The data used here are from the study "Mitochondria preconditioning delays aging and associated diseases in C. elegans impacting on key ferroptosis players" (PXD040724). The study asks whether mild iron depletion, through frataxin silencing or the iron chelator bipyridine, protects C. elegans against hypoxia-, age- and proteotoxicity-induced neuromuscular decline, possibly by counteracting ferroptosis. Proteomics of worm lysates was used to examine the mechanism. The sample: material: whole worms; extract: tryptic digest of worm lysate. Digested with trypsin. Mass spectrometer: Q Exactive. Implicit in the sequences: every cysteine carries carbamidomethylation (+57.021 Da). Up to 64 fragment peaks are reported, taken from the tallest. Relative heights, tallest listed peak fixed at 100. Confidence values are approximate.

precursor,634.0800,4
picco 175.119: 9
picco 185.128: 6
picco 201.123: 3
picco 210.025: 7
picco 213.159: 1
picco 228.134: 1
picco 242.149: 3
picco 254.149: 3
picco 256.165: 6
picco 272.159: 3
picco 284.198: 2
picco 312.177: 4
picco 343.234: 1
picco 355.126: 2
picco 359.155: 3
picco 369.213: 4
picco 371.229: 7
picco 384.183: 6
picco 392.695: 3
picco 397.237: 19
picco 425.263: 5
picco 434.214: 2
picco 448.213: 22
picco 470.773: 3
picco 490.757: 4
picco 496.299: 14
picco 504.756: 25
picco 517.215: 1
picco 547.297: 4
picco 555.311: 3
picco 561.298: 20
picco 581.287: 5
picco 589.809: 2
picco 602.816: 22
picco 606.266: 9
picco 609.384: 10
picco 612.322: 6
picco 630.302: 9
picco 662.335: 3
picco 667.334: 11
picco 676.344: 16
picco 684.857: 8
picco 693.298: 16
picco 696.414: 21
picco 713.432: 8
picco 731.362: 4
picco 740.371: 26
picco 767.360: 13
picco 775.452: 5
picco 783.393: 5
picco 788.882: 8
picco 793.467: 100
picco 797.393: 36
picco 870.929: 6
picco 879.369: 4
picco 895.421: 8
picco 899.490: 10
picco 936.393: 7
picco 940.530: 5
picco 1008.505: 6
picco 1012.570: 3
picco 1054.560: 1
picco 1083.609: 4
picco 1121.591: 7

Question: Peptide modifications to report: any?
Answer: No, none to report.

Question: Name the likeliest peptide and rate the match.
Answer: RCEALHQLLTEQNFPSIAIHR (confidence 99%)

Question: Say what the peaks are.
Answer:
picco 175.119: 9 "y1"
picco 185.128: 6 "internal AL"
picco 201.123: 3 "internal SI"
picco 210.025: 7 "n/a"
picco 213.159: 1 "n/a"
picco 228.134: 1 "n/a"
picco 242.149: 3 "internal QL"
picco 254.149: 3 "internal SIA-18"
picco 256.165: 6 "n/a"
picco 272.159: 3 "internal SIA"
picco 284.198: 2 "n/a"
picco 312.177: 4 "y2"
picco 343.234: 1 "n/a"
picco 355.126: 2 "n/a"
picco 359.155: 3 "internal TEQ"
picco 369.213: 4 "internal PSIA"
picco 371.229: 7 "n/a"
picco 384.183: 6 "b6^2"
picco 392.695: 3 "n/a"
picco 397.237: 19 "y7^2"
picco 425.263: 5 "y3"
picco 434.214: 2 "n/a"
picco 448.213: 22 "b7^2"
picco 470.773: 3 "y8^2"
picco 490.757: 4 "n/a"
picco 496.299: 14 "y4"
picco 504.756: 25 "b8^2"
picco 517.215: 1 "b4"
picco 547.297: 4 "n/a"
picco 555.311: 3 "n/a"
picco 561.298: 20 "b9^2"
picco 581.287: 5 "n/a"
picco 589.809: 2 "n/a"
picco 602.816: 22 "b10-18^2"
picco 606.266: 9 "n/a"
picco 609.384: 10 "y5"
picco 612.322: 6 "n/a"
picco 630.302: 9 "b5"
picco 662.335: 3 "n/a"
picco 667.334: 11 "b11-18^2"
picco 676.344: 16 "b11^2"
picco 684.857: 8 "n/a"
picco 693.298: 16 "n/a"
picco 696.414: 21 "y6"
picco 713.432: 8 "n/a"
picco 731.362: 4 "b12-18^2"
picco 740.371: 26 "b12^2"
picco 767.360: 13 "b6"
picco 775.452: 5 "y7-18"
picco 783.393: 5 "n/a"
picco 788.882: 8 "b13-17^2"
picco 793.467: 100 "y7"
picco 797.393: 36 "b13^2"
picco 870.929: 6 "b14^2"
picco 879.369: 4 "n/a"
picco 895.421: 8 "b7"
picco 899.490: 10 "n/a"
picco 936.393: 7 "n/a"
picco 940.530: 5 "y8"
picco 1008.505: 6 "b8"
picco 1012.570: 3 "n/a"
picco 1054.560: 1 "n/a"
picco 1083.609: 4 "n/a"
picco 1121.591: 7 "b9"
Probably mixed in: SPSALVASSYGWSGNMER (3+, m/z 633.63): 555.311: b6, 606.266: y5, 693.298: y6, 936.393: y8